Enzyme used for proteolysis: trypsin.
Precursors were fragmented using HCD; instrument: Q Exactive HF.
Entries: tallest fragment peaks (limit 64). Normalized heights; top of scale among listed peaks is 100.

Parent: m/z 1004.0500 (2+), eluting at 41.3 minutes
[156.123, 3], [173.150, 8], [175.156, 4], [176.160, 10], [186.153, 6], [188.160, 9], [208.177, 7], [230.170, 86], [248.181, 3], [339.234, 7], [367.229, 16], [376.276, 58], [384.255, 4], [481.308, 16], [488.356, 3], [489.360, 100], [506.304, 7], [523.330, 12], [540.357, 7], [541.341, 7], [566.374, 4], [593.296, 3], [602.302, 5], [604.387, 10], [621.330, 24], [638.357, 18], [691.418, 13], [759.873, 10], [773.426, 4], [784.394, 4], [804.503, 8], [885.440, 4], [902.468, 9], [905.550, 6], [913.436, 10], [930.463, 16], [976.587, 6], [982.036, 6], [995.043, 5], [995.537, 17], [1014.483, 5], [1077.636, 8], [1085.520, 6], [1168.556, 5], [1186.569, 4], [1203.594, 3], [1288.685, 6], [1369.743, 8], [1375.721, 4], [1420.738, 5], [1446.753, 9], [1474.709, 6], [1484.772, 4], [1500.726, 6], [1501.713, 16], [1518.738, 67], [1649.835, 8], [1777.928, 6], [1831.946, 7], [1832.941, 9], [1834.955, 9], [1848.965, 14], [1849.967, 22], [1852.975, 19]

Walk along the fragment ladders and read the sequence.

For precursor m/z 1004.0500 and charge 2+: neutral mass 2006.085 Da.

Reading from the C-terminal end, the y series starts at water plus a proton (19.018):
y1 376.276: +357.258 = K(+229.16)
y2 489.360: +113.084 = L/I
y3 604.387: +115.027 = D
y4 691.418: +87.031 = S
y5 804.503: +113.085 = L/I
y6 905.550: +101.047 = T
y7 976.587: +71.037 = A
y8 1077.636: +101.049 = T
y10 1369.743: +292.107 = a mass that would fit E + Y
y11 1484.772: +115.029 = D
Remainder from the last y ion to MH+: 522.32 = a mass that would fit H + R, after taking off the terminal +229.16

Beginning at a proton (1.007), read the b ions from the N-terminus:
b1 367.229: +366.222 = H with the terminal +229.16
b2 523.330: +156.101 = R
b3 638.357: +115.027 = D
b5 930.463: +292.106 = a mass that would fit E + Y
b(n) 1203.594: +273.131 = a mass that would fit C(+57.02) + L/I, or S + W
b(n) 1518.738: +315.144 = a stretch of undetermined residues
MH+ less water exceeds the last b ion by 470.34, corresponding to a mass that would fit K(+229.16) + L/I

Result: (tmt)-HRD[gap 292.106]TATLSDLK(tmt), incomplete where a mass is shown. L stands for leucine or isoleucine, which have the same mass.

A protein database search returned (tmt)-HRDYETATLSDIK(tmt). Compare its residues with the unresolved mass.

292.106: YE, 292.106 by calculation
Calculated mass 2006.084 Da; observed 2006.085 Da.

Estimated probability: 99%
Fragment annotation: 376.276 -> y1; 489.360 -> y2; 604.387 -> y3; 691.418 -> y4; 804.503 -> y5; 905.550 -> y6; 976.587 -> y7; 1077.636 -> y8; 1369.743 -> y10; 1484.772 -> y11; 367.229 -> b1; 523.330 -> b2; 638.357 -> b3; 930.463 -> b5; 1203.594 -> b8; 602.302 -> b8(2+); 1518.738 -> b11; 759.873 -> b11(2+); 506.304 -> b2-NH3; 621.330 -> b3-NH3; 784.394 -> b4-NH3; 913.436 -> b5-NH3; 1014.483 -> b6-NH3; 1085.520 -> b7-NH3; 1186.569 -> b8-NH3; 593.296 -> b8-H2O(2+); 1500.726 -> b11-H2O; 1501.713 -> b11-NH3; 339.234 -> a1; 902.468 -> a5; 995.043 -> precursor-H2O(2+); 995.537 -> precursor-NH3(2+); 230.170 -> intact tag